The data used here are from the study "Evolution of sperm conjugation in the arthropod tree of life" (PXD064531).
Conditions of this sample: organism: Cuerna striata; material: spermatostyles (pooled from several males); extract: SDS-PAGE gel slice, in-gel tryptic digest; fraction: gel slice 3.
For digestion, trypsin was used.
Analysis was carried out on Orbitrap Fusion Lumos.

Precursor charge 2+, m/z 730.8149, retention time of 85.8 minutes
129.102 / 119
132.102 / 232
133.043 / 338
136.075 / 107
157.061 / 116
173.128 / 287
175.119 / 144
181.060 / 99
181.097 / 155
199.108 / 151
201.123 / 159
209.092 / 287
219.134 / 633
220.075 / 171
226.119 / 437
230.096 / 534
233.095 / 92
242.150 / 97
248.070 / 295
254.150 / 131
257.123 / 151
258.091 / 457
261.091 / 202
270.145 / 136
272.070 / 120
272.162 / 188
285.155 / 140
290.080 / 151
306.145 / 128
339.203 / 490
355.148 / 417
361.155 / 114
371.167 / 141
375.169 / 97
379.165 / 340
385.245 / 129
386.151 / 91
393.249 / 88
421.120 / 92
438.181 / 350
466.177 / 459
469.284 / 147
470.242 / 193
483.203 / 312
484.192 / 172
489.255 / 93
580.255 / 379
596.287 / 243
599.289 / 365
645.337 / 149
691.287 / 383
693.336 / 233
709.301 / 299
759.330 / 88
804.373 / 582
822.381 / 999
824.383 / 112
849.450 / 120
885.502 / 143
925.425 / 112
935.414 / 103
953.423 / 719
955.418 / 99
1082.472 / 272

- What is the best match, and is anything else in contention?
  EPPC[Carbamidomethyl]PQLMEC[Carbamidomethyl]SI
Reliability: 0.99

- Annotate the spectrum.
  132.102 -> y1, 133.043 -> imm(C(cam)), 199.108 -> a2, 201.123 -> y2-H2O, 209.092 -> b2-H2O, 219.134 -> y2, 306.145 -> b3-H2O, 339.203 -> int(PQL), 361.155 -> y3-H2O, 379.165 -> y3, 386.151 -> int(C[Carbamidomethyl]PQ), 421.120 -> int(MEC[Carbamidomethyl]), 466.177 -> b4-H2O, 470.242 -> int(PQLM), 483.203 -> int(PC[Carbamidomethyl]PQ), 484.192 -> b4, 580.255 -> int(PPC[Carbamidomethyl]PQ), 596.287 -> int(PC[Carbamidomethyl]PQL), 599.289 -> int(PQLME), 691.287 -> b6-H2O, 693.336 -> int(PPC[Carbamidomethyl]PQL), 709.301 -> b6, 804.373 -> b7-H2O, 822.381 -> b7, 925.425 -> a8, 935.414 -> b8-H2O, 953.423 -> b8, 1082.472 -> b9

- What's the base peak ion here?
  m/z 822.381 is labelled b7, which refers to the first 7 residues (EPPCPQL), charge 1+.

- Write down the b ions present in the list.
  b4, b6, b7, b8 and b9.

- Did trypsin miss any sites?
  None were missed.